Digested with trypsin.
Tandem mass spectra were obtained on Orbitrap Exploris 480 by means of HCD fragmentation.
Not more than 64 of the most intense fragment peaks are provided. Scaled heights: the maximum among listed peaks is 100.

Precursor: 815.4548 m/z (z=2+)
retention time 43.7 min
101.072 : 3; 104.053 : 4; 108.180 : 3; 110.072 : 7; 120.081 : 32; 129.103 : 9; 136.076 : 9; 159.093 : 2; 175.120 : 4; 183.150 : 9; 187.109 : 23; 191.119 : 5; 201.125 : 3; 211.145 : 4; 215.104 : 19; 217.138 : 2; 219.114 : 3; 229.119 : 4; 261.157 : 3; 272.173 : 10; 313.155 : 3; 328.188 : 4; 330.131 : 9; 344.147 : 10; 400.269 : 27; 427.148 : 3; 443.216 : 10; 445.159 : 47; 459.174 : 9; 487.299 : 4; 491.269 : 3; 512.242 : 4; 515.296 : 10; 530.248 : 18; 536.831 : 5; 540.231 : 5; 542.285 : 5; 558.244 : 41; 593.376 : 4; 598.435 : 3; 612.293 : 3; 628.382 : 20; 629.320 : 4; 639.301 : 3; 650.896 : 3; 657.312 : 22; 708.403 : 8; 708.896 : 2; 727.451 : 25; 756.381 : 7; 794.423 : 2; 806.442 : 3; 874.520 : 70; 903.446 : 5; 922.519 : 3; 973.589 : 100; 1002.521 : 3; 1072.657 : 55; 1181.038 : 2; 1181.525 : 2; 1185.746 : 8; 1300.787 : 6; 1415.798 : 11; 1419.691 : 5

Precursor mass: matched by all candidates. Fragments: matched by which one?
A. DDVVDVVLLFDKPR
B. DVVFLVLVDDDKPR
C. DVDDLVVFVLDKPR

Which one? C, DVDDLVVFVLDKPR. Count the b and y ions that match: 7 for A, 7 for B and 23 for C.

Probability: 99%
Assignments:
m/z 973.589: y8
m/z 874.520: y7
m/z 1072.657: y9
m/z 445.159: b4
m/z 558.244: b5
m/z 120.081: immonium F
m/z 400.269: y3
m/z 727.451: y6
m/z 187.109: a2
m/z 657.312: b6
m/z 628.382: y5
m/z 215.104: b2
m/z 530.248: a5
m/z 1415.798: y12
m/z 443.216: int VDDL
m/z 515.296: y4
m/z 272.173: y2
m/z 344.147: int DDL
m/z 330.131: b3
m/z 1185.746: y10
m/z 708.403: y12^2
m/z 756.381: b7
m/z 536.831: y9^2
m/z 540.231: b5-H2O
m/z 903.446: b8
m/z 175.120: y1
m/z 593.376: y10^2
m/z 487.299: y8^2
m/z 328.188: int DLV
m/z 629.320: a6
m/z 229.119: int DL
m/z 1002.521: b9
m/z 427.148: b4-H2O
m/z 639.301: b6-H2O
m/z 201.125: int DL-CO
m/z 806.442: prec-H2O^2